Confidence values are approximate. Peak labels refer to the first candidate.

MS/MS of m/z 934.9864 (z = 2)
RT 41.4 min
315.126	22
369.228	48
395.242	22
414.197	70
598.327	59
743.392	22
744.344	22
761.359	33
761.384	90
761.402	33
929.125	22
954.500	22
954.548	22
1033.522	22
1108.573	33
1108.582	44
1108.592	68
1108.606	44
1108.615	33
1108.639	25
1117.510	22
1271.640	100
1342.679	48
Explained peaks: 315.126 -> b3, 414.197 -> b4, 598.327 -> b6, 744.344 -> b7-NH3, 761.384 -> b7, 954.500 -> y8, 1108.592 -> y10, 1271.640 -> y11, 1342.679 -> y12
Candidates, best first:
1) GEQVLAYPGTTLYSLEK (90%)
Modifications: none
Elemental formula: C85H133N19O28
Monoisotopic mass: 1867.9567 Da
Protein: Quinone-dependent D-lactate dehydrogenase (dld, P06149)
Location: 113-129
Species: Escherichia coli
Order not shown by the fragments: G1-Q3, P8-G9, T10-K17

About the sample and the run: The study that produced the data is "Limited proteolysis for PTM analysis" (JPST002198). Enzyme used for proteolysis: trypsin. The mass spectrometer was TripleTOF 5600.